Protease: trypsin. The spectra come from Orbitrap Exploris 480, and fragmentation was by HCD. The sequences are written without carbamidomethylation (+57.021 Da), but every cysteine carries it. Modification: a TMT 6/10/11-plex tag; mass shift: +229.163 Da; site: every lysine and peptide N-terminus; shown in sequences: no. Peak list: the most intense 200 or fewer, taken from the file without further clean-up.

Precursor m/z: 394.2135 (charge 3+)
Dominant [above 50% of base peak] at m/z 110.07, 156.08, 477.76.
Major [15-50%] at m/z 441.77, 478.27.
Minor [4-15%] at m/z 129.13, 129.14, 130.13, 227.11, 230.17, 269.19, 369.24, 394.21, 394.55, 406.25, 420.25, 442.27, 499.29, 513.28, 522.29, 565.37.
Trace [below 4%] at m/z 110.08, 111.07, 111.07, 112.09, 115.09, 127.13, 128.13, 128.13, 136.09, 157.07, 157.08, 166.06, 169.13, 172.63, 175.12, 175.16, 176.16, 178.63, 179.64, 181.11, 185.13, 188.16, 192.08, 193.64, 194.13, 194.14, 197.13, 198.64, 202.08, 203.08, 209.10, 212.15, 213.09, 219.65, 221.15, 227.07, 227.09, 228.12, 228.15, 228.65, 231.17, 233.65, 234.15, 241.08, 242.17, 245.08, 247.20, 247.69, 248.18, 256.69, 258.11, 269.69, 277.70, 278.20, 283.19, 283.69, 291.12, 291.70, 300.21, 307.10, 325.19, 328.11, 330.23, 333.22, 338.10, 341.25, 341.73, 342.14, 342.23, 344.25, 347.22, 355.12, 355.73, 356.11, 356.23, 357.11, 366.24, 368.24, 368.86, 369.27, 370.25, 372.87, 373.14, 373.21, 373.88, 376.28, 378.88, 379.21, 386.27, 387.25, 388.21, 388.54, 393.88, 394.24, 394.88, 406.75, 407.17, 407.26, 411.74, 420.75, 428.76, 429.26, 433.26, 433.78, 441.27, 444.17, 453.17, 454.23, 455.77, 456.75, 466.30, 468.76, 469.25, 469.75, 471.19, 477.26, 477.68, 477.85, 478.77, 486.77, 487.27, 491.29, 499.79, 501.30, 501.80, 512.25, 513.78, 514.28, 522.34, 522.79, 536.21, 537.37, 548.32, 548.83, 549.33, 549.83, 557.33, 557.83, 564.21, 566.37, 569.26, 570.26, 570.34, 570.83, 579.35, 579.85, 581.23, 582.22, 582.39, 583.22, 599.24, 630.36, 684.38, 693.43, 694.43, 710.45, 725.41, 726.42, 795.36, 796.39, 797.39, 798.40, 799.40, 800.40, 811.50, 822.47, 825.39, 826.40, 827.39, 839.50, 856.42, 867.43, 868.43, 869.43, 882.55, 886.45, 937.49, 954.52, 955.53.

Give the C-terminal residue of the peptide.
H (histidine).

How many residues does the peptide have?
8 residues in total.

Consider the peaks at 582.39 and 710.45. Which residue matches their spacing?
A residue mass of 128.06, that of glutamine (Q), matches the observed gap of 128.06.

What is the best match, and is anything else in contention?
RPVQEDAH (0.99)

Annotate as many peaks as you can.
110.07 imm. H, 111.07 imm. H iso1, 112.09 imm. R-NH3, 127.13 reporter, 128.13 reporter, 128.13 reporter, 129.13 reporter, 129.14 reporter, 130.13 reporter, 156.08 y1, 157.08 y1 iso1, 169.13 internal-PV-CO, 193.64 b1^2, 194.14 b1^2 iso1, 197.13 internal-PV, 209.10 y2-H2O, 227.07 internal-ED-H2O, 227.09 y4-H2O^2, 227.11 y2, 228.12 y2 iso1, 230.17 tag ion, 233.65 b2-NH3^2, 234.15 b2-NH3^2 iso1, 242.17 b2^2, 245.08 internal-ED, 258.11 internal-QE, 283.19 b3-NH3^2, 283.69 b3-NH3^2 iso1, 291.12 y5-H2O^2, 291.70 b3^2, 325.19 internal-PVQ, 342.14 y3, 347.22 b4-NH3^2, 355.12 internal-QED-H2O, 355.73 b4^2, 356.23 b4^2 iso1, 373.14 internal-QED, 386.27 b1, 388.21 precursor-H2O^3, 394.21 precursor^3, 394.55 precursor^3 iso1, 394.88 precursor^3 iso2, 411.74 b5-NH3^2, 420.25 b5^2, 420.75 b5^2 iso1, 444.17 internal-QEDA, 453.17 y4-H2O, 454.23 internal-PVQE, 466.30 b2-NH3, 468.76 b6-H2O^2, 469.25 b6-NH3^2, 469.75 b6-NH3^2 iso1, 471.19 y4, 477.76 b6^2, 478.27 b6^2 iso1, 478.77 b6^2 iso2, 513.28 b7^2, 513.78 b7^2 iso1, 514.28 b7^2 iso2, 565.37 b3-NH3, 566.37 b3-NH3 iso1, 569.26 internal-PVQED, 570.26 internal-PVQED iso1, 581.23 y5-H2O, 582.22 y5-NH3, 582.39 b3, 583.22 y5-NH3 iso1, 599.24 y5, 693.43 b4-NH3, 694.43 b4-NH3 iso1, 710.45 b4, 795.36 y7, 811.50 a5, 822.47 b5-NH3, 839.50 b5, 937.49 b6-NH3, 954.52 b6, 955.53 b6 iso1

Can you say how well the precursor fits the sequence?
The error is -1.1 ppm relative to the theoretical m/z of 394.2139.

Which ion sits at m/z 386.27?
The ion observed at m/z 386.27 is b1. It represents the first residue (R), charge 1+.

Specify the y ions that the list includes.
y1, y2, y3, y4, y5 and y7.